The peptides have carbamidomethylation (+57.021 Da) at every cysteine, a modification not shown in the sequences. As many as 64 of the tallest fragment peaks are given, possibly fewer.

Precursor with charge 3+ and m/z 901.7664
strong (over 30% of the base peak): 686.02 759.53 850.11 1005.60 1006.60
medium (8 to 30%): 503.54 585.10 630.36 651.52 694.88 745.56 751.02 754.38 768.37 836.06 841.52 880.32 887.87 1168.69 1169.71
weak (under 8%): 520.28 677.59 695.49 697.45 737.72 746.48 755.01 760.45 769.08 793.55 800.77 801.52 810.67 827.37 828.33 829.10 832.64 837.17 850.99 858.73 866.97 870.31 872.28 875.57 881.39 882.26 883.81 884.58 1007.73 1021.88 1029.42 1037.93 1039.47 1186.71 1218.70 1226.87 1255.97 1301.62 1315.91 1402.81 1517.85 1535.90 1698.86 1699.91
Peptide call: [Carbamyl]-HNRVFINDFDSFYPYDPISVSK (prob. 30%)
Neutral mass: 2702.277 Da
Peak assignments:
503.54  y9++
520.28  b8++
585.10  y10++ or b9-H2O++
630.36  y6
651.52  b10++
686.02  b11-H2O++
694.88  b11++
697.45  b5
745.56  y7
746.48  y7 isotope
759.53  y13++
768.37  b12++
793.55  b6-NH3
810.67  b6
836.06  y21-H2O+++
850.11  b13++
1005.60  y9
1006.60  y9 isotope
1039.47  b8
1168.69  y10
1169.71  y10 isotope
1186.71  b9
1301.62  b10
1315.91  y11
1402.81  y12
1535.90  b12
1698.86  b13
1699.91  b13 isotope

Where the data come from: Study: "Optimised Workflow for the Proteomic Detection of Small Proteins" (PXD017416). Organism: Bacillus subtilis subsp. subtilis str. 168. Conditions of this sample: strain: 168 trp+; material: cells; extract: Lys-C digest; method: LTQ Orbitrap Elite, CID. Spectra were acquired by CID fragmentation. MS2 resolution: low (0.5 m/z tolerance).